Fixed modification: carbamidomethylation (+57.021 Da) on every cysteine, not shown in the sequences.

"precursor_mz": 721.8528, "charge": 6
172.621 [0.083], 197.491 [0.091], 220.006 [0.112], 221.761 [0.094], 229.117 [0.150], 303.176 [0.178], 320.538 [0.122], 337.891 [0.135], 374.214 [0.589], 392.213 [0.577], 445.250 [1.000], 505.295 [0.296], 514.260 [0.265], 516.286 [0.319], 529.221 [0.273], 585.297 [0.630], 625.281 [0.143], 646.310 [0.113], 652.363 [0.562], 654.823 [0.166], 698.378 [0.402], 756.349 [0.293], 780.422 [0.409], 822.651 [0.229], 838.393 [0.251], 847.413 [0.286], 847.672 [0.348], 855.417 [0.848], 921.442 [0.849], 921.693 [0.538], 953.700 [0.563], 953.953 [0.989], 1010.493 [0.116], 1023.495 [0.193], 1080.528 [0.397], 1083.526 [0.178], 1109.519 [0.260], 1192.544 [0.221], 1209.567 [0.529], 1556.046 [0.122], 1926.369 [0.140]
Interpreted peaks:
303.176 y2
374.214 y3
445.250 y4
516.286 y5
1109.519 y10
514.260 b4
585.297 b5
698.378 b6
Leading candidate: RLEDALSGASVEHTIEFYPAGHGFAVPDHLSVYDEAAAQR
ID confidence: 60%
Competing matches: another sequence or form, probability 40%
Likely co-fragmented peptide: LGEDNINVVEGNEQFISASK [z=3] - y4 392.213, y5 505.295, b5 529.221, y6 652.363, b7 756.349, y7 780.422, b8 855.417, y10 1080.528, b10 1083.526, y11 1209.567

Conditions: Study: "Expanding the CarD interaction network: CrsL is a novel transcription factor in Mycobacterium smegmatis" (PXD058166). This sample is of Mycolicibacterium smegmatis origin. Experimental condition: material: cells; genotype: CarD-FLAG; treatment: anhydrotetracycline induction; dose: 1 ng/mL anhydrotetracycline; time: stationary phase (24 h); medium: Middlebrook 7H9 with 0.2% glycerol and 0.05% Tween 80; extract: anti-FLAG immunoprecipitation eluate. Proteins were proteolysed with trypsin. Fragmentation: HCD; instrument: Orbitrap Fusion Lumos.